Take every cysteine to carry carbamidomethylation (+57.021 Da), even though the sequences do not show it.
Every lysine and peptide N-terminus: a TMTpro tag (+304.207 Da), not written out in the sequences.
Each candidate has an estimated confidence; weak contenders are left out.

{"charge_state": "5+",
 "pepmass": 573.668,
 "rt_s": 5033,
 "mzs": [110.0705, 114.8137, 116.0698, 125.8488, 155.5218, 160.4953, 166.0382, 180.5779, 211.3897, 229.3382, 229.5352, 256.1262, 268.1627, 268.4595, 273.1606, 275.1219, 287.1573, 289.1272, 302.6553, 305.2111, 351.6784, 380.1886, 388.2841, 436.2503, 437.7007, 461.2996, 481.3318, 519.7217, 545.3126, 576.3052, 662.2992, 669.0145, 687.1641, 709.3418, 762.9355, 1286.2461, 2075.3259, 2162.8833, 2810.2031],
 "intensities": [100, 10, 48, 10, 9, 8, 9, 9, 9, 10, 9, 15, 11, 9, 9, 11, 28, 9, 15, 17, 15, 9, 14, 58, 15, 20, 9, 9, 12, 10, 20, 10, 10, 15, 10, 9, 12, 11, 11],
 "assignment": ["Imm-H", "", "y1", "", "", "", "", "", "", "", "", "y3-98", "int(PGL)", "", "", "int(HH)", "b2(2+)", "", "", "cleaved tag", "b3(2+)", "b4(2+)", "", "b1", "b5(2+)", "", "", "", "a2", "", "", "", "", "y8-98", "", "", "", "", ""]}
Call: MHEGDEGPGHHHKPGLGEGT[Phospho]P (probable)
Modified residues: phosphorylation on T20; Calculated mass: 2863.3358 Da; Share of listed intensity explained: 56%; Bond coverage: 6 of 20; Protein's organism: Homo sapiens

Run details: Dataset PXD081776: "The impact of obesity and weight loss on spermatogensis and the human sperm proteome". Species: Homo sapiens. Cleavage enzyme: trypsin. MS instrument: Q Exactive | fragmentation: HCD.